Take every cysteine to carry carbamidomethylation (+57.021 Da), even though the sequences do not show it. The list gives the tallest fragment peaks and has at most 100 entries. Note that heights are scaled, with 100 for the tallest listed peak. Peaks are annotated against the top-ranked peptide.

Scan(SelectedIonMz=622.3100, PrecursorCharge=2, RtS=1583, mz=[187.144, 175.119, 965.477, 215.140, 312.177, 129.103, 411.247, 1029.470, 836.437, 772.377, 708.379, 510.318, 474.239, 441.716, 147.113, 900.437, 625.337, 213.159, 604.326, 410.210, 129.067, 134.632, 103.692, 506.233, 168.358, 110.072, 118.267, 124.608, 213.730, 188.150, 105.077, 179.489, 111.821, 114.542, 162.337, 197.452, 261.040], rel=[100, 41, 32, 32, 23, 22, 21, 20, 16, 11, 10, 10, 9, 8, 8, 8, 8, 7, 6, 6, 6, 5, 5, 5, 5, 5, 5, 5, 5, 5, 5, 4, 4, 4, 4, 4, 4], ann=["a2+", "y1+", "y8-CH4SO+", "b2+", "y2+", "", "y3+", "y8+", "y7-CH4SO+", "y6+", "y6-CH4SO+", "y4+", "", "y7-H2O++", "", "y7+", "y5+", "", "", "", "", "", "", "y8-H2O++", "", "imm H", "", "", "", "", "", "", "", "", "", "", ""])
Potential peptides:
#1 TLEQM[+15.9949]DVVHR [near certain]
Chemical formula: C51H86N16O18S
Precursor error: +2.2 ppm
Explained intensity: 73%
Bonds covered: 8 of 9
Protein's organism: Homo sapiens
Precursor neutral mass: 1242.605 Da
Residues whose order the peaks leave open: T1-L2

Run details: The material is from Homo sapiens. The sample: run type: fraction series; material: kidney cortex biopsy, pooled; fraction: gel slice 12. Protein cleavage by trypsin. The instrument in this experiment was Q Exactive HF.